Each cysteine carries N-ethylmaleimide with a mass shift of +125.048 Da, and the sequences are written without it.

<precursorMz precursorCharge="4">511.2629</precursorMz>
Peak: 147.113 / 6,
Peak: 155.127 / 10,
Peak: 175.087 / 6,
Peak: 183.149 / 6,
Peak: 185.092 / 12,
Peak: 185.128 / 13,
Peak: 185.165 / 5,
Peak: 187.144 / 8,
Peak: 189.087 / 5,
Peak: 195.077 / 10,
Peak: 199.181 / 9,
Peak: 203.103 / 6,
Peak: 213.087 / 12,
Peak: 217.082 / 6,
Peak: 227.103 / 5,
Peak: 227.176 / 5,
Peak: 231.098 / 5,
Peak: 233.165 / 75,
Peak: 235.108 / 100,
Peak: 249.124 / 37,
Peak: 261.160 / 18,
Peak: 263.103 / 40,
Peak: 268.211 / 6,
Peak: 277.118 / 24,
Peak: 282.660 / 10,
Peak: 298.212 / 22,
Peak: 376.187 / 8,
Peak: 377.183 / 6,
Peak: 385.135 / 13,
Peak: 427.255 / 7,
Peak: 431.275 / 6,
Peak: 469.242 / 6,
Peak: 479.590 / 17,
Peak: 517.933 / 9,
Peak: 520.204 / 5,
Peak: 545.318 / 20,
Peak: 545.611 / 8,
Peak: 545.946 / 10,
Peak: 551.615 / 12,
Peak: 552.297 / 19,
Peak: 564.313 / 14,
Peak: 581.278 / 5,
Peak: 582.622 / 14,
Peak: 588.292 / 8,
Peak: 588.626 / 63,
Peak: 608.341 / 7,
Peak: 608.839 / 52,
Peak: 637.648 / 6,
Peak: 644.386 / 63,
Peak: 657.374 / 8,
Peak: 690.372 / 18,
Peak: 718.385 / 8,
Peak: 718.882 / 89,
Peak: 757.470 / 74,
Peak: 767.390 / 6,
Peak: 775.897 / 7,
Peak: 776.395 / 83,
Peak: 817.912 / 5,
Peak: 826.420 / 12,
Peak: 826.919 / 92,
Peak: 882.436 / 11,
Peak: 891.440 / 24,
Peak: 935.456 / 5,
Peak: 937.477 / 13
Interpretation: LFETDGYLR(+10)PFEHEIR(+10)
Assignment confidence: almost certain
Lower-ranked matches: none close
PTMs: a heavy SILAC label on R9 and a heavy SILAC label on R16
Calculated monoisotopic mass: 2041.0172 Da
Precursor mass error: +2.6 ppm
Matched intensity: 55%
Backbone bonds with an ion: 12 of 15
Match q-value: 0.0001
Neutral mass: 2041.022 Da
Order not fixed by the main ion series: L1-F2, P10-E12
Peak identities:
826.919: y13 2+
718.882: y11 2+
776.395: y12 2+
233.165: a2
608.839: y9 2+
249.124: internal-FE-CO
277.118: internal-FE
891.440: y14 2+
298.212: y2
552.297: y8 2+
690.372: y10 2+
261.160: b2
479.590: y11 3+
564.313: y4
185.128: y1
937.477: y7
551.615: y13 3+
213.087: internal-ET-H2O
882.436: y14-H2O 2+
282.660: y4 2+
517.933: y12 3+
427.255: y3
217.082: internal-TD
767.390: y12-H2O 2+
469.242: y7 2+
203.103: internal-ET-CO
189.087: internal-TD-CO
817.912: y13-H2O 2+
231.098: internal-ET

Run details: Material from Drosophila melanogaster was analysed. Protein cleavage by trypsin. Instrument = Q Exactive Plus; fragmentation = HCD.